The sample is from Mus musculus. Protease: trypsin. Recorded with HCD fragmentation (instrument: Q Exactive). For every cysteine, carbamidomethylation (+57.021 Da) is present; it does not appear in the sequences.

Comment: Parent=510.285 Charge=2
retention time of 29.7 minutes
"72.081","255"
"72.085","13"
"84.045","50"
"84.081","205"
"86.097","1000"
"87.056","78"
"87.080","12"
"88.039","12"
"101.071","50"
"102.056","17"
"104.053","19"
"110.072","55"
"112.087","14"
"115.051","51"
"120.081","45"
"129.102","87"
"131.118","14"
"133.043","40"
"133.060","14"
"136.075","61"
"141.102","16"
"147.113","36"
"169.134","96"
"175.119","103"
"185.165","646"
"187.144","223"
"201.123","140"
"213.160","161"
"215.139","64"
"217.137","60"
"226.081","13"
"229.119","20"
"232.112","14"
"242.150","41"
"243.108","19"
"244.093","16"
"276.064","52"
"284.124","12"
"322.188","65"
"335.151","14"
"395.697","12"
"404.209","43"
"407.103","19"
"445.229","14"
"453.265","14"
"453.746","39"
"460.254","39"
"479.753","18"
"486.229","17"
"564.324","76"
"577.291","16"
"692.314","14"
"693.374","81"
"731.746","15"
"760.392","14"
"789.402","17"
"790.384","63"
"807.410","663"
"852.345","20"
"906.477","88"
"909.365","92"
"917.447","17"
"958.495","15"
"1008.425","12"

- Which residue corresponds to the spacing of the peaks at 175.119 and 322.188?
  A difference of 147.069 is observed; it matches phenylalanine (F), residue mass 147.068.

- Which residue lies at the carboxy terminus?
  It is arginine (R).

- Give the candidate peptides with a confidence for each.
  {"LVNEK[GG]FR": "high"}

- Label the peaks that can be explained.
  m/z 72.081: imm. V
m/z 84.045: imm. E-H2O
m/z 86.097: imm. L/I
m/z 87.056: imm. N
m/z 102.056: imm. E
m/z 112.087: imm. R-NH3
m/z 120.081: imm. F
m/z 175.119: y1
m/z 185.165: a2
m/z 213.160: b2
m/z 226.081: internal NE-H2O
m/z 244.093: internal NE
m/z 322.188: y2
m/z 395.697: y5-NH3 2+
m/z 404.209: y5 2+
m/z 445.229: y6-NH3 2+
m/z 453.746: y6 2+
m/z 486.229: internal NEK[GG]
m/z 564.324: y3
m/z 693.374: y4
m/z 789.402: y5-H2O
m/z 790.384: y5-NH3
m/z 807.410: y5
m/z 906.477: y6

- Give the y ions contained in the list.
  y1, y2, y3, y4, y5 and y6.